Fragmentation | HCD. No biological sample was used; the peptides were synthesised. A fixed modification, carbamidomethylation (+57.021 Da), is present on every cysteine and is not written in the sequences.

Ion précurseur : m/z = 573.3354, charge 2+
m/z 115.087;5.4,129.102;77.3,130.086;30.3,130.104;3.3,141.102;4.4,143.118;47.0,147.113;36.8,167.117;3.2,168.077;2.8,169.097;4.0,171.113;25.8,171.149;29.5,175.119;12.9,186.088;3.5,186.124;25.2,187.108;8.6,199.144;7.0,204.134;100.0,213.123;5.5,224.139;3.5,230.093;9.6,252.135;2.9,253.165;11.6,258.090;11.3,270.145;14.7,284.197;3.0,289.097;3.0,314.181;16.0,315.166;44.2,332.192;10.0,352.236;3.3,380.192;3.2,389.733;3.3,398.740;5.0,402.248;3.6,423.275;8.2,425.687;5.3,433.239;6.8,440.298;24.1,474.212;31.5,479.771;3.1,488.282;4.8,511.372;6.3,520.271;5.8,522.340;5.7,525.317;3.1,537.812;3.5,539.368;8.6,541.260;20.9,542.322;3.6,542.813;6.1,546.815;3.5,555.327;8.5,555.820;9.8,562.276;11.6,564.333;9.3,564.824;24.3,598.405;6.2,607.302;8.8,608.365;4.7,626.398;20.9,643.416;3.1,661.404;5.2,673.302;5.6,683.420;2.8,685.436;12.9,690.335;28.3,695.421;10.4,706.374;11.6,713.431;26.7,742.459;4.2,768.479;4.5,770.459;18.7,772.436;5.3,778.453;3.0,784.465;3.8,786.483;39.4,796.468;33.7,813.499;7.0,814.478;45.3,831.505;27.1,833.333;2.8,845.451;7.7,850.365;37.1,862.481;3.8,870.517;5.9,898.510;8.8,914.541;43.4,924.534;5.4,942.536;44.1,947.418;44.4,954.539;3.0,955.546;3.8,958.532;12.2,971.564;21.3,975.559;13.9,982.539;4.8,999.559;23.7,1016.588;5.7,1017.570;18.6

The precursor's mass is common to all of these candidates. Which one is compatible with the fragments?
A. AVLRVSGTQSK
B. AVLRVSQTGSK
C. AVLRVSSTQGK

It's C: AVLRVSSTQGK.

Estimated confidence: confident
Assignments: 147.11 = y1 | 204.13 = y2 | 332.19 = y3 | 433.24 = y4 | 520.27 = y5 | 607.30 = y6 | 706.37 = y7 | 862.48 = y8 | 975.56 = y9 | 488.28 = y9++ | 537.81 = y10++ | 171.11 = b2 | 284.20 = b3 | 440.30 = b4 | 539.37 = b5 | 626.40 = b6 | 713.43 = b7 | 814.48 = b8 | 942.54 = b9 | 999.56 = b10 | 129.10 = y1-H2O | 130.09 = y1-NH3 | 186.12 = y2-H2O | 187.11 = y2-NH3 | 314.18 = y3-H2O | 315.17 = y3-NH3 | 845.45 = y8-NH3 | 958.53 = y9-NH3 | 479.77 = y9-NH3++ | 423.28 = b4-NH3 | 522.34 = b5-NH3 | 695.42 = b7-H2O | 796.47 = b8-H2O | 398.74 = b8-H2O++ | 924.53 = b9-H2O | 982.54 = b10-NH3 | 143.12 = a2 | 511.37 = a5 | 598.41 = a6 | 685.44 = a7 | 786.48 = a8 | 914.54 = a9 | 971.56 = a10 | 564.33 = p-H2O++ | 564.82 = p-NH3++ | 186.09 = internal QG | 130.10 = y1-H2O isotope